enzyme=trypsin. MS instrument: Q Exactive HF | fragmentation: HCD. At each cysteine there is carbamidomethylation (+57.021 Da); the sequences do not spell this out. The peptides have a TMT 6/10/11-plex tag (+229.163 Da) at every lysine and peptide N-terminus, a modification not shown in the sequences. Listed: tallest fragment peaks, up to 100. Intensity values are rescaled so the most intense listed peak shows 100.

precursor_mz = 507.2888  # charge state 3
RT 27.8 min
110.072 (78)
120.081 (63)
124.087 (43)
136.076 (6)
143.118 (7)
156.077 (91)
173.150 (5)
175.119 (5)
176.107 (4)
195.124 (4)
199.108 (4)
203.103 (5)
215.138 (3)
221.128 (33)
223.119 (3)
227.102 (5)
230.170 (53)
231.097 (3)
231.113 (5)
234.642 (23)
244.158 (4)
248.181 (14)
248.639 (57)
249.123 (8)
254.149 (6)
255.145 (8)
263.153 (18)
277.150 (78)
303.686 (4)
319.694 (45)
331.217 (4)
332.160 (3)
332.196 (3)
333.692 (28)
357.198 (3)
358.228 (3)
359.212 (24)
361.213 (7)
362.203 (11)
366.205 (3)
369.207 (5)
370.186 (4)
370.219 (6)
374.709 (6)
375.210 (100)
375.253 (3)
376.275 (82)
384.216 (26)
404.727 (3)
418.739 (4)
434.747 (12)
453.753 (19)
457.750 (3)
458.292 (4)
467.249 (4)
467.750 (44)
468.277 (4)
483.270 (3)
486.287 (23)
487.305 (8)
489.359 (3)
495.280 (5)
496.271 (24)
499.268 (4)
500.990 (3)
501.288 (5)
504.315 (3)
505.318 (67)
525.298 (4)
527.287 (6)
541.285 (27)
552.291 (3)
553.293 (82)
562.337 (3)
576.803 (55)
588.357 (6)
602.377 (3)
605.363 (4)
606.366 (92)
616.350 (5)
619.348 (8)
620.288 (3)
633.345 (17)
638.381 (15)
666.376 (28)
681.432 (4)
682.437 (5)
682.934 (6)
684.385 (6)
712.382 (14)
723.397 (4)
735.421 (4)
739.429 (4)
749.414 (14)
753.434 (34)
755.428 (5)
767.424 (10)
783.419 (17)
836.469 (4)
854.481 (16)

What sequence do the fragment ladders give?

The precursor's neutral mass is 1518.845 Da, given m/z 507.2888 and charge 3+.

Here is the y series, read from the C-terminus and starting from water plus a proton (19.018):
y1 376.275: +357.257 = K(+229.16)
y2 505.318: +129.043 = E
y3 606.366: +101.048 = T
y4 753.434: +147.068 = F
y5 854.481: +101.047 = T
MH+ - last y ion: 665.37 = an unresolved gap

b ions read from the N-terminal end; the starting point is a proton (1.007):
b1 359.212: +358.205 = E with the terminal +229.16
b2 496.271: +137.059 = H
b3 553.293: +57.022 = G
b4 666.376: +113.083 = L/I
b5 767.424: +101.048 = T

Result: EHGLTFTEK, 1518.845 Da (calculated). The steps do not tell L from I, so the letters chosen there are not shown by the ladders.

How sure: 99%
Explained peaks: {"376.275": "y1", "505.318": "y2", "606.366": "y3", "303.686": "y3^2", "753.434": "y4", "854.481": "y5", "359.212": "b1", "496.271": "b2", "248.639": "b2^2", "553.293": "b3", "277.150": "b3^2", "666.376": "b4", "333.692": "b4^2", "767.424": "b5", "384.216": "b5^2", "457.750": "b6^2", "487.305": "y2-H2O", "244.158": "y2-H2O^2", "588.357": "y3-H2O", "735.421": "y4-H2O", "836.469": "y5-H2O", "418.739": "y5-H2O^2", "749.414": "b5-H2O", "375.210": "b5-H2O^2", "499.268": "b7-H2O^2", "331.217": "a1", "468.277": "a2", "525.298": "a3", "638.381": "a4", "739.429": "a5", "501.288": "prec-H2O^3", "203.103": "internal TE-CO", "215.138": "internal LT", "221.128": "internal TF-CO", "231.097": "internal TE", "231.113": "internal TF-H2O", "249.123": "internal TF", "110.072": "H immonium", "120.081": "F immonium", "230.170": "intact tag"}